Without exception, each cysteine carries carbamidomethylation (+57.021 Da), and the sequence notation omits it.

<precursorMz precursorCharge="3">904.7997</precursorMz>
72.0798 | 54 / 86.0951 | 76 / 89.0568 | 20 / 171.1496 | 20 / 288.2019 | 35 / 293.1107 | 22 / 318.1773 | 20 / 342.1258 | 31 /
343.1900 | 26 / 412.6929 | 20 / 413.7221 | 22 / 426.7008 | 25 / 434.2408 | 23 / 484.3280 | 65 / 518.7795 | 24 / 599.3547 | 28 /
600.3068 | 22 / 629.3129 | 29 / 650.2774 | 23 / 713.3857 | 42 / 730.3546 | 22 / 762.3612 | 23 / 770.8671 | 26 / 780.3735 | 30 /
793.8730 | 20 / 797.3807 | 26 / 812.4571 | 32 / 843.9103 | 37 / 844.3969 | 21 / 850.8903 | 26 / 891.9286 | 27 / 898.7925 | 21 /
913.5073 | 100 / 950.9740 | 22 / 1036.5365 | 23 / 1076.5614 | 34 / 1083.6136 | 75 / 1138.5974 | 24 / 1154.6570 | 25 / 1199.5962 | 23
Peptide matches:
- LEGHSATIQVYEETAGLTVNDPVLR (very high)
Elemental formula: C118H190N32O41
Precursor mass error: +0.2 ppm
Intensity explained: 64%
Bond coverage: 12 of 24
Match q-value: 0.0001
Neutral mass: 2711.377 Da
Residues the ladder does not order: L1-H4, S5-V10, E12-T14, P22-V23, L24-R25
Fragment ions:
- 288.20: y_2
- 484.33: y_4
- 599.35: y_5
- 713.39: y_6
- 812.46: y_7
- 913.51: y_8
- 1083.61: y_10
- 1154.66: y_11
- 1138.60: y_21++
- 1036.54: b_10
- 518.78: b_10++
- 1199.60: b_11
- 600.31: b_11++
- 843.91: b_16++
- 950.97: b_18++
- 770.87: b_14-H2O++
- 891.93: b_17-NH3++
- 898.79: parent-H2O+++
- 293.11: YE internal
- 72.08: immonium V
- 86.10: immonium L/I

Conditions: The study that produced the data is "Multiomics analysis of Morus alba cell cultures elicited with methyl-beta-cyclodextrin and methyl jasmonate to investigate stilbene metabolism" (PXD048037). Taxon: Morus alba. Recorded for this sample: material: suspension culture cells; extract: total protein, phenol extraction, tryptic digest. The sample was digested using trypsin. Acquired on 6550 iFunnel Q-TOF LC/MS with CID.